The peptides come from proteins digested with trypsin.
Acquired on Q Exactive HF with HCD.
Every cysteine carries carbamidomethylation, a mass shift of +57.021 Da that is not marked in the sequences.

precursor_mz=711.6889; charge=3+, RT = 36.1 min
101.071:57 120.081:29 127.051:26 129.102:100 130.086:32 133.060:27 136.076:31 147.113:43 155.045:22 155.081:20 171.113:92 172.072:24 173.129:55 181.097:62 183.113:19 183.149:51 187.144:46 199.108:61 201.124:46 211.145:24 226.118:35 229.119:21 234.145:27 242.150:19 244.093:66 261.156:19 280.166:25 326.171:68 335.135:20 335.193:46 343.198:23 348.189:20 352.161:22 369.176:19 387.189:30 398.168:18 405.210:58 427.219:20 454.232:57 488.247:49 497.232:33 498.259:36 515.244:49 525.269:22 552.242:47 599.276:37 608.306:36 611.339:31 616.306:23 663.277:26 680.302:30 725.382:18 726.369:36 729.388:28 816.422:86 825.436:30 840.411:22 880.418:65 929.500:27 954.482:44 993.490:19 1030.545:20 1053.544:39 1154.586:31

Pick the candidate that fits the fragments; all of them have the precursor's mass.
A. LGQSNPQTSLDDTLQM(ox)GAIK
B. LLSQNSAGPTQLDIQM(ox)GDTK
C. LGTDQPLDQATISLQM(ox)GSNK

C - LGTDQPLDQATISLQM(ox)GSNK. Matches (b and y ions) = 2 for A, 1 for B and 13 for C.

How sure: 0.99
Labelled peaks: 101.071 Q immonium | 129.102 y(1)-H2O | 130.086 y(1)-NH3 | 147.113 y(1) | 171.113 b(2) | 261.156 y(2) | 326.171 int. PLD | 348.189 y(3) | 369.176 b(4)-H2O | 387.189 b(4) | 405.210 y(4) | 454.232 int. DQPL | 488.247 y(9)-H2O^2+ | 497.232 b(5)-H2O | 515.244 b(5) | 525.269 int. PLDQA | 552.242 y(5) | 616.306 y(6)-CH4SO | 663.277 y(6)-NH3 | 680.302 y(6) | 725.382 b(7) | 729.388 y(7)-CH4SO | 816.422 y(8)-CH4SO | 840.411 b(8) | 880.418 y(8) | 929.500 y(9)-CH4SO | 993.490 y(9)
Looks chimeric with: GNPTVEVDLYTSK/2 at m/z 711.86, with 172.072 b(2) | 234.145 y(2) | 335.193 y(3) | 498.259 y(4) | 611.339 y(5) | 726.369 y(6) | 825.436 y(7) | 954.482 y(8) | 1053.544 y(9)